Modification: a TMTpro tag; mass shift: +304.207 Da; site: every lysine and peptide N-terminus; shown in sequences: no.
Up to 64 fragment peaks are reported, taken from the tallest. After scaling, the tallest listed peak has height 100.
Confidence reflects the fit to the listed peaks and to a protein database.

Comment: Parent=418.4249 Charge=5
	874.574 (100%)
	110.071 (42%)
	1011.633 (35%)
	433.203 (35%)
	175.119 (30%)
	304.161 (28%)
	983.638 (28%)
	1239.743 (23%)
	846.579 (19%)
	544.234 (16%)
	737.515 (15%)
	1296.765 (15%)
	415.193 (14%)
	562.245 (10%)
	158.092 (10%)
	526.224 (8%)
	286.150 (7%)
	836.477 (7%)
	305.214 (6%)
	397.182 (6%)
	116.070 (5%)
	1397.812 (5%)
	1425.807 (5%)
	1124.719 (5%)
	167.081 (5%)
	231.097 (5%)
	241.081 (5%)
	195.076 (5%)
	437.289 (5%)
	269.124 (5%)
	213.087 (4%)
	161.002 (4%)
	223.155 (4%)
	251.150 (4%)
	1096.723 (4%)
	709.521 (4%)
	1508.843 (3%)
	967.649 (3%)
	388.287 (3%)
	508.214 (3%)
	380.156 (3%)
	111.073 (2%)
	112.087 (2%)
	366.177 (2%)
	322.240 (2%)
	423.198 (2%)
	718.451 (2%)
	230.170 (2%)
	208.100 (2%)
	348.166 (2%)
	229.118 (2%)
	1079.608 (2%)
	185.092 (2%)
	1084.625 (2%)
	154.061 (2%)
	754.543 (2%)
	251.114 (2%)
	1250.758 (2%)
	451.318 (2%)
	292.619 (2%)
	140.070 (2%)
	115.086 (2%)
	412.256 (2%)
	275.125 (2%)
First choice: KHHLDGETEEER [99%]
Modifications: only the fixed ones | Calculated mass: 2087.0893 Da | Backbone bonds with an ion: 11 of 11 | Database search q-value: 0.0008 | Residues whose order the peaks leave open: none
Fragment ions:
110.071: H immonium
111.073: H immonium isotope
112.087: R-NH3 immonium
158.092: y1-NH3
175.119: y1
208.100: y3-H2O++
213.087: int(ET-H2O)
223.155: int(HL-CO)
229.118: int(LD)
231.097: int(ET)
251.150: int(HL)
275.125: int(HH)
286.150: y2-H2O
304.161: y2
305.214: cleaved tag
366.177: int(HLD)
415.193: y3-H2O
423.198: int(HLDG)
433.203: y3
544.234: y4-H2O
562.245: y4
709.521: a1
737.515: b1
846.579: a2
874.574: b2
983.638: a3
1011.633: b3
1096.723: a4
1124.719: b4
1239.743: b5
1296.765: b6
1397.812: a7
1425.807: b7
1508.843: b8-H2O

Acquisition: Sampled organism(s): Mus musculus. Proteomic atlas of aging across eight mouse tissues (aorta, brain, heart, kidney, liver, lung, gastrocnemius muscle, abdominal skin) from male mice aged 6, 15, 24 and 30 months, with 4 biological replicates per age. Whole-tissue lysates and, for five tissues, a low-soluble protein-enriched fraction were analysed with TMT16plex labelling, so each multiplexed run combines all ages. Sample details: strain: C57BL/6J; genotype: wild type; mixed in run: ages 6, 15, 24 and 30 months. Protein cleavage by trypsin. The peptides were measured on Orbitrap Fusion Lumos.